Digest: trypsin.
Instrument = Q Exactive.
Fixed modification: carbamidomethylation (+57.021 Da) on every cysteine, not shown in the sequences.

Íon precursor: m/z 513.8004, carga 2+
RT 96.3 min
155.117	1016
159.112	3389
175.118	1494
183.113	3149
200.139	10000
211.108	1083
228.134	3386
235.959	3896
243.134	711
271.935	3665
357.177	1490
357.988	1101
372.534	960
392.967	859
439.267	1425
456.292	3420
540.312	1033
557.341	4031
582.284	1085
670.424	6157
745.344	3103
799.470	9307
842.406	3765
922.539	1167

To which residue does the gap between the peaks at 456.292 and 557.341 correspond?
The gap comes to 101.049. The residue that fits is threonine (T), residue mass 101.048.

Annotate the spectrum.
175.12 -> y1, 200.14 -> a2, 211.11 -> b2-NH3, 228.13 -> b2, 243.13 -> int. LE, 357.18 -> b3, 439.27 -> y4-NH3, 456.29 -> y4, 540.31 -> y5-NH3, 557.34 -> y5, 670.42 -> y6, 799.47 -> y7

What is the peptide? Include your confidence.
- NLEITPALR (high, 99%)

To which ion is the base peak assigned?
The peak at m/z 200.139 is assigned to a2, which represents the first 2 residues (NL), charge 1+, minus CO.

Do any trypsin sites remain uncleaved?
No missed cleavages.

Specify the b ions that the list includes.
b2 and b3.